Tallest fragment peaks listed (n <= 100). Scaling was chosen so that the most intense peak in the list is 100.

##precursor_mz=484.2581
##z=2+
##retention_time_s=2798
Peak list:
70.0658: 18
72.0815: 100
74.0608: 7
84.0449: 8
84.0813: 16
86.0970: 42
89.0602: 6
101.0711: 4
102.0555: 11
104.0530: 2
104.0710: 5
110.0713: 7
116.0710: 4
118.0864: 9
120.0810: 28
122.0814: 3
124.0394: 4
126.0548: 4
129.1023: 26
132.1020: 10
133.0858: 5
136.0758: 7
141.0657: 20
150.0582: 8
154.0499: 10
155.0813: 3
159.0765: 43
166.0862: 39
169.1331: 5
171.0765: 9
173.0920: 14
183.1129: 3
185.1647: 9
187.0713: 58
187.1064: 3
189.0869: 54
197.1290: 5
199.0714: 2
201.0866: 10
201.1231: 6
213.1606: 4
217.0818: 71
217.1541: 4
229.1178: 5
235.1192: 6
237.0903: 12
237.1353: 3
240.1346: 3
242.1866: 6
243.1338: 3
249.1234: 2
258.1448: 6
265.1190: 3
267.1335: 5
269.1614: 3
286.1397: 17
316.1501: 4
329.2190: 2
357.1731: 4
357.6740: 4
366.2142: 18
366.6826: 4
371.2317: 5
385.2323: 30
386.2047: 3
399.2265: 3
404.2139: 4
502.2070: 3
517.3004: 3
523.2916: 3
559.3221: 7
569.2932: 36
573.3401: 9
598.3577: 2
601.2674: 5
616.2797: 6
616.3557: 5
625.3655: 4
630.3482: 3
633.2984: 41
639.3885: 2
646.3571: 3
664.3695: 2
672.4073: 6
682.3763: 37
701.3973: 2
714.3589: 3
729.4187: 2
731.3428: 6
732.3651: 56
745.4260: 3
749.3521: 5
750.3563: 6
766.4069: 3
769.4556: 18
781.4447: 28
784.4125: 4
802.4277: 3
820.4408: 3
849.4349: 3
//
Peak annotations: imm(V) = 72.08 | imm(T) = 74.06 | imm(E-H2O) = 84.04 | imm(K-NH3) = 84.08 | imm(L/I) = 86.10 | imm(E) = 102.06 | imm(F) = 120.08 | a2 = 159.08 | y1 = 166.09 | b2 = 187.07 | y2-H2O = 249.12 | a3 = 258.14 | y2 = 267.13 | b3 = 286.14 | int LKS = 329.22 | a4 = 371.23 | b4 = 399.23 | int KSST = 404.21 | y5 = 569.29 | y6-H2O = 664.37 | y6 = 682.38 | y7 = 781.44 | b8-H2O = 784.41 | b8 = 802.43
Possible identities:
- GEVLKSSTF (confidence 50%)
- GEVIKSSTF (confidence 50%)
The I/L forms fit the peaks equally well.
Neutral mass: 966.502 Da

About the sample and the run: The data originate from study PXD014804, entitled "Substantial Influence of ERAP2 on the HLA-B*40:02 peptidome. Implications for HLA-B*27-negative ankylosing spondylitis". The sample comes from Homo sapiens. Conditions of this sample: strain: HMy2.C1R transfected with HLA-B*40:02; material: B lymphoblastoid cells; extract: HLA class I-bound peptides (W6/32 immunoaffinity, acid elution). The peptides were analyzed without enzymatic digestion. Spectra were recorded on Q Exactive using HCD fragmentation.